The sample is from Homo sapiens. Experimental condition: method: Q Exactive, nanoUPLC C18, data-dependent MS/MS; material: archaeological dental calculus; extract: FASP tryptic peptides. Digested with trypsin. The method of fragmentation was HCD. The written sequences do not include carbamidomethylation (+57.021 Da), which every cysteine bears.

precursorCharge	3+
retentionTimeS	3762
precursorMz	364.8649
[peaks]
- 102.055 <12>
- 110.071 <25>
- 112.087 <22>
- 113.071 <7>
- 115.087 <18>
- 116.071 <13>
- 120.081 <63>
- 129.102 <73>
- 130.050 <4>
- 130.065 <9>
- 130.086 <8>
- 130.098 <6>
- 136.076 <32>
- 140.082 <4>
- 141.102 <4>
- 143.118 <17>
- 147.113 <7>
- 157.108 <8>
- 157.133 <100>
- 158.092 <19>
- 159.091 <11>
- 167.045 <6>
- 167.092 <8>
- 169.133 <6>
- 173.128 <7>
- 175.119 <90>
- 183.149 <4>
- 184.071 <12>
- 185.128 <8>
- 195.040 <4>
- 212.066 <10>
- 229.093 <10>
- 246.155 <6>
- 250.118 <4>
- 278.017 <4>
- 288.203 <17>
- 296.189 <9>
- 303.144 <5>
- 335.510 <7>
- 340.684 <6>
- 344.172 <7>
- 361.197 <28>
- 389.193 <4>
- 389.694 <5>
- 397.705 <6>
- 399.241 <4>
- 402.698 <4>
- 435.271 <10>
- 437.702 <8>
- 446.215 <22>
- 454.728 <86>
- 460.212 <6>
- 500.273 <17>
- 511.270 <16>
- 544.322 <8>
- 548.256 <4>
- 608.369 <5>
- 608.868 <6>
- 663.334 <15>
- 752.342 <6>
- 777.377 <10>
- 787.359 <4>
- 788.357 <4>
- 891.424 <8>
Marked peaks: 112.087 = imm(R-NH3) | 136.076 = imm(Y) | 157.108 = y1-H2O+ | 157.133 = a2+ | 158.092 = y1-NH3+ | 159.091 = imm(W) | 175.119 = y1+ | 185.128 = b2+ | 229.093 = internal NN | 340.684 = y4++ | 344.172 = y2-NH3+ | 361.197 = y2+ | 389.193 = y5-NH3++ | 397.705 = y5++ | 446.215 = y6-NH3++ | 454.728 = y6++ | 500.273 = y3-NH3+ | 511.270 = y7++ | 548.256 = internal NNYR | 663.334 = y4-NH3+ | 777.377 = y5-NH3+ | 891.424 = y6-NH3+
Top candidate: AINNYRWR [0.99]
Elemental formula: C49H73N17O12
From protein: Eosinophil cationic protein (RNASE3, P12724)
Protein positions: 56-63
Precursor neutral mass: 1091.573 Da